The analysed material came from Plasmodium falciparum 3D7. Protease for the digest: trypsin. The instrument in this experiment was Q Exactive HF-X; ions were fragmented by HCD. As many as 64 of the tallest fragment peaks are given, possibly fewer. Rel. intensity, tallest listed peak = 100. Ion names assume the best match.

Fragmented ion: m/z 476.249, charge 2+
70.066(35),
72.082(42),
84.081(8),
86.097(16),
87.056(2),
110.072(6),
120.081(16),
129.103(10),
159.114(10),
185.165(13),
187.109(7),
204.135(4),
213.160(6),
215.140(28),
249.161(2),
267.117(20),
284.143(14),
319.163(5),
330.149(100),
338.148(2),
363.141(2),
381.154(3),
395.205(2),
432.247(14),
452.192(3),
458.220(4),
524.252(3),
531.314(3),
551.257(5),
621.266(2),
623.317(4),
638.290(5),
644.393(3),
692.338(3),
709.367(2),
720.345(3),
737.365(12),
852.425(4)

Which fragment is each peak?
70.07 -> Imm-P; 72.08 -> Imm-V; 87.06 -> Imm-N; 110.07 -> Imm-H; 159.11 -> a2; 187.11 -> b2; 215.14 -> y2; 338.15 -> int. AHE; 363.14 -> int. HEN-18; 381.15 -> int. HEN; 395.21 -> int. SVAH; 452.19 -> int. AHEN; 623.32 -> b6; 709.37 -> a7; 737.37 -> b7; 852.43 -> y8

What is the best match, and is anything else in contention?
VSVAHENPV (0.99)

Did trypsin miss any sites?
No, none.

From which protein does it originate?
Palmitoyltransferase (PF3D7_0609800, C6KSU5), residues 276 to 284.